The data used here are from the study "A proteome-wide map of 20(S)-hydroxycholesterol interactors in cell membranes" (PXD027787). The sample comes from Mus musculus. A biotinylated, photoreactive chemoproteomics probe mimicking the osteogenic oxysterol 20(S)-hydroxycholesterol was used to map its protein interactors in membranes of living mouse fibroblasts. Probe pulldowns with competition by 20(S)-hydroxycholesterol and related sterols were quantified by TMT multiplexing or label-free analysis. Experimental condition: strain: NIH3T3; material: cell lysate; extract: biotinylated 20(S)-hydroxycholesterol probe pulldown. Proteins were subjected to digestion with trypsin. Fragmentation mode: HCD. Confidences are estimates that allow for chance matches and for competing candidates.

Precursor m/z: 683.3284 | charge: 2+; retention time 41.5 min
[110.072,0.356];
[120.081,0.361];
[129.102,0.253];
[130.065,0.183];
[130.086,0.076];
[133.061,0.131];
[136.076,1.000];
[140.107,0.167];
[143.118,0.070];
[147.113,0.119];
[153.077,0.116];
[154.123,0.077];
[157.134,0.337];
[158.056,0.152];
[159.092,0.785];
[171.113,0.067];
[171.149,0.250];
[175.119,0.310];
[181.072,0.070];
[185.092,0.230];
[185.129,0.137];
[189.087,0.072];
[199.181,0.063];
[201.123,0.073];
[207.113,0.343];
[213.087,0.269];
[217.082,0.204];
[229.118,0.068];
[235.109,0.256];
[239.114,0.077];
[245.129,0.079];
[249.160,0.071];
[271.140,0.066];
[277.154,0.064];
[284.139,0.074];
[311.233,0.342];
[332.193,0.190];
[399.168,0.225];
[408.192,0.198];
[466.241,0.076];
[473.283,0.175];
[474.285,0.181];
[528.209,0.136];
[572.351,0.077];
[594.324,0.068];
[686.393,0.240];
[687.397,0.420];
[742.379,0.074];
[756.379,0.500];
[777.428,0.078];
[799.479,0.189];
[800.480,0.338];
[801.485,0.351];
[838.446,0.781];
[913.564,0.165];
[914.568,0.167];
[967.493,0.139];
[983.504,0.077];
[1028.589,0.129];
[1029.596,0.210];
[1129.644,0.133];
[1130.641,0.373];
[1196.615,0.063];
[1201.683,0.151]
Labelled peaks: 136.076 -> imm. Y | 159.092 -> imm. W | 838.446 -> y8 | 120.081 -> imm. F | 213.087 -> b2 | 129.102 -> y1-H2O | 185.092 -> a2 | 399.168 -> b3 | 408.192 -> internal PFY | 332.193 -> y4 | 967.493 -> y9 | 528.209 -> b4 | 147.113 -> y1 | 130.086 -> y1-NH3 | 594.324 -> y6
Peptide call: DPWEPFYVAGGK
Confidence: firm, 99%
Molecular formula: C66H88N14O18
Calculated mass: 1364.6401 Da
Error: +1.6 ppm
Share of listed intensity explained: 36%
Bonds covered: 6 of 11
Measured neutral mass: 1364.642 Da
Order taken from the database: D1-P2, P5-F6, Y7-V8, A9-G11